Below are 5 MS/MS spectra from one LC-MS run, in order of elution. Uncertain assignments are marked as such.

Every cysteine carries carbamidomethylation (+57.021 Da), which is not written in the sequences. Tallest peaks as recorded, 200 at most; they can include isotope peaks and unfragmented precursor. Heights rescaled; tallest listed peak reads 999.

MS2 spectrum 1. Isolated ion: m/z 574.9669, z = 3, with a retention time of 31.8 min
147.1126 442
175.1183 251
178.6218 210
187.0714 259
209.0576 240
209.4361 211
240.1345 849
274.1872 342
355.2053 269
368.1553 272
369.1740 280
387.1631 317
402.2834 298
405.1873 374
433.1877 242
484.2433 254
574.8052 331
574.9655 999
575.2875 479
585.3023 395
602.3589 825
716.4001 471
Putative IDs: no reliable match

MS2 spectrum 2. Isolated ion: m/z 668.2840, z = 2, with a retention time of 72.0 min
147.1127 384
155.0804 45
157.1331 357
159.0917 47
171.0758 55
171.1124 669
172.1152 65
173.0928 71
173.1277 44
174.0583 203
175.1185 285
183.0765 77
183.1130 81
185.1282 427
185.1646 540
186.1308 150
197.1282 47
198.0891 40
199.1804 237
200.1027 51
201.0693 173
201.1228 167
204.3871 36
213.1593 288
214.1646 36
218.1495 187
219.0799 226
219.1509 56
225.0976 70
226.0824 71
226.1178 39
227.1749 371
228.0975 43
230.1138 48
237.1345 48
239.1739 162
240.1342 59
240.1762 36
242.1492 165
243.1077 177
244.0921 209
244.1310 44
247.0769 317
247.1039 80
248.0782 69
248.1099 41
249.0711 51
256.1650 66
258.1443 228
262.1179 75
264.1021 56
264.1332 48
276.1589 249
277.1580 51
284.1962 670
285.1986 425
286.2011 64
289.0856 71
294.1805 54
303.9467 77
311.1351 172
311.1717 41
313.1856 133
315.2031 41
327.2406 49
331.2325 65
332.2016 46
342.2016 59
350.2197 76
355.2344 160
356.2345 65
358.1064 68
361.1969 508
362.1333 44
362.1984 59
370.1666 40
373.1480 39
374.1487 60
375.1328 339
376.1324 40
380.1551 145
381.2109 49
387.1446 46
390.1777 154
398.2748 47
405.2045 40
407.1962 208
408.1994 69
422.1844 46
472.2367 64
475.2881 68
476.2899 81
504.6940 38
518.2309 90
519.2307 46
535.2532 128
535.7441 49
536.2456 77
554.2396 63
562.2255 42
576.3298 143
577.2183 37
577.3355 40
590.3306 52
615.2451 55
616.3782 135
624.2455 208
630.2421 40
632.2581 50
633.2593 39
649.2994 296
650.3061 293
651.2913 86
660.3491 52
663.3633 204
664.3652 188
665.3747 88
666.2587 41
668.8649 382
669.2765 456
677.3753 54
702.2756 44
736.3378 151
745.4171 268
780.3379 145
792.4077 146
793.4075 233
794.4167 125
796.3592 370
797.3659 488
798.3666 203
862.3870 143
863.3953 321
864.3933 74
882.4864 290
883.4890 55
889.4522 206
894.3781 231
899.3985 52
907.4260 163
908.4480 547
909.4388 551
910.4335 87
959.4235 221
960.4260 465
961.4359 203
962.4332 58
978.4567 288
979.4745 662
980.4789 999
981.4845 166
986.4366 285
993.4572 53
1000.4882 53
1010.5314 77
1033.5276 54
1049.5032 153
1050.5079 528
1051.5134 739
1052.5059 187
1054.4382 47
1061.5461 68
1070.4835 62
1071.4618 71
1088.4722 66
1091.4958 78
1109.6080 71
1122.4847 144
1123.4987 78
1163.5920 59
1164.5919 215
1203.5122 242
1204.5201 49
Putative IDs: no confident match

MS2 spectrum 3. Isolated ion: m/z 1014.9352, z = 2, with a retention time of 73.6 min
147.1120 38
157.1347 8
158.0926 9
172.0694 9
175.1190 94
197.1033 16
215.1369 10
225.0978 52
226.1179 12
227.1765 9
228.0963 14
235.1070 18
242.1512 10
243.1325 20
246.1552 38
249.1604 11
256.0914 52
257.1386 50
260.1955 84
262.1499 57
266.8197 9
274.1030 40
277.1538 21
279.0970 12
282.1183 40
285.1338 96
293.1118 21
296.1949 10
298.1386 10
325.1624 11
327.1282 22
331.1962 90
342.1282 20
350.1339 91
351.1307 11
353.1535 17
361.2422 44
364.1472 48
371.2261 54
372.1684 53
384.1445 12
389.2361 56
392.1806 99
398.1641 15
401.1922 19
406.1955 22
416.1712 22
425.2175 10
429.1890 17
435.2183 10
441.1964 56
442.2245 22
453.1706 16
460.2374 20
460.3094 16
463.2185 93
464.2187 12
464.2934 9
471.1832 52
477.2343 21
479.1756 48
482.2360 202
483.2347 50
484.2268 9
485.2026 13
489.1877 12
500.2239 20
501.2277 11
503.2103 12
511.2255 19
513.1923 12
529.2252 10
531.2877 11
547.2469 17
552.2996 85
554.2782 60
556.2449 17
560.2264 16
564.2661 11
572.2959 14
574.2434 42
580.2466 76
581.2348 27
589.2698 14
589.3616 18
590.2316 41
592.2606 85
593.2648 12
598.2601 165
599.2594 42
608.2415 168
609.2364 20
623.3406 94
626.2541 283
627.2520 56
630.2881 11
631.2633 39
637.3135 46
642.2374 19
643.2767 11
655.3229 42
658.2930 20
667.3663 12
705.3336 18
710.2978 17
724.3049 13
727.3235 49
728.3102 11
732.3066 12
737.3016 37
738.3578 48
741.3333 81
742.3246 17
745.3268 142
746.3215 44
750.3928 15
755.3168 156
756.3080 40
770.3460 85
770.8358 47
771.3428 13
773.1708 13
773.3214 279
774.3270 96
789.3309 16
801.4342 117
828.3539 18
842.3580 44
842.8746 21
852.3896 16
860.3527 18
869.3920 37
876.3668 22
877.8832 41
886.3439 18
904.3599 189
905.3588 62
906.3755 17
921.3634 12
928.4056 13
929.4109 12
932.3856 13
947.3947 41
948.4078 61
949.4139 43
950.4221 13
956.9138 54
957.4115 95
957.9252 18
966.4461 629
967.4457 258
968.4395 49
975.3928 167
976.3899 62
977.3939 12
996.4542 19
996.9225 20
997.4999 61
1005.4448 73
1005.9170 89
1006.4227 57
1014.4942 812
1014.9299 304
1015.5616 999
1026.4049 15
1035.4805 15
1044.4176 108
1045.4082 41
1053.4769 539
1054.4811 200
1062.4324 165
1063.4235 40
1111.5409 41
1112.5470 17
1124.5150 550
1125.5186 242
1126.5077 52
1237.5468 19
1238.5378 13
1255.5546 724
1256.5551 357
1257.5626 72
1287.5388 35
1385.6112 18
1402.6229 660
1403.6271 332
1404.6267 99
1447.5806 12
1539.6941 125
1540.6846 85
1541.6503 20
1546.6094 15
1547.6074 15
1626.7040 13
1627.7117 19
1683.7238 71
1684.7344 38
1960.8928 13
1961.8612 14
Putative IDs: no confident match

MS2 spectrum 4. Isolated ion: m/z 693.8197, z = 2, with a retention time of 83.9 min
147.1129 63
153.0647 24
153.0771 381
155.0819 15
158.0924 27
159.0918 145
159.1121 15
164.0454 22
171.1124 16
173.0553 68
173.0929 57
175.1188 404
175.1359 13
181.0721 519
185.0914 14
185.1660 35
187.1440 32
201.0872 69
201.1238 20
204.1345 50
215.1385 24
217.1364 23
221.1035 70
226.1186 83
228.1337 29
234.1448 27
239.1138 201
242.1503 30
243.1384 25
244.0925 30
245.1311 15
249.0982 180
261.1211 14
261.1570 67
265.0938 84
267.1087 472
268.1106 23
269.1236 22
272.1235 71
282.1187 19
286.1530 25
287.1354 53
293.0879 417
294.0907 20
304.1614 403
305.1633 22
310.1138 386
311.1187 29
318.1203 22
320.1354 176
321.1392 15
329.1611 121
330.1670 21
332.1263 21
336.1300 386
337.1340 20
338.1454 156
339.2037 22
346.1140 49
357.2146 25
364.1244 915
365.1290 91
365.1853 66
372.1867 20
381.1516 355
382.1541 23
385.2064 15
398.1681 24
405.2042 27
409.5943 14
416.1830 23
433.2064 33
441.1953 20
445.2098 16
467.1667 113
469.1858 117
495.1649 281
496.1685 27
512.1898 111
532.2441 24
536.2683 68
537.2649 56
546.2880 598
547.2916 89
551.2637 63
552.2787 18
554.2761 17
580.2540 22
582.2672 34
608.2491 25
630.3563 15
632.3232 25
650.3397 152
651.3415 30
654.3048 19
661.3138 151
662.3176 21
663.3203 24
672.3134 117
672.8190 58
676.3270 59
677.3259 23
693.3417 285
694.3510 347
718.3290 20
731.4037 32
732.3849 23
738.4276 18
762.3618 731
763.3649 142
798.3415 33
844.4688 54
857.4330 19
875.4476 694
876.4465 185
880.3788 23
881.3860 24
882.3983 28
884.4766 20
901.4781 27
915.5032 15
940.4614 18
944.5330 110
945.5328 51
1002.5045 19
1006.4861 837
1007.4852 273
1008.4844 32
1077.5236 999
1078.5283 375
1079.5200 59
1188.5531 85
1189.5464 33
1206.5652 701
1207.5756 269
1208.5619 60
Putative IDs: unidentified

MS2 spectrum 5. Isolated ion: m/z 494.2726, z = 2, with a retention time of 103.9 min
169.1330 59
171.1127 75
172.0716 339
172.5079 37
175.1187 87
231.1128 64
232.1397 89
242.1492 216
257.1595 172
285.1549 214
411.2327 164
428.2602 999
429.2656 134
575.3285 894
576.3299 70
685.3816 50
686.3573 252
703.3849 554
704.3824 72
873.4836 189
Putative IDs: unassigned

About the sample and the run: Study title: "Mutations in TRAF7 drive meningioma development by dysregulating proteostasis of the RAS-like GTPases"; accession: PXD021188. Sample: Homo sapiens. Sample details: material: primary meningeal cells; extract: tryptic digest, total proteome. Digestion protease: trypsin. The instrument used was Q Exactive HF.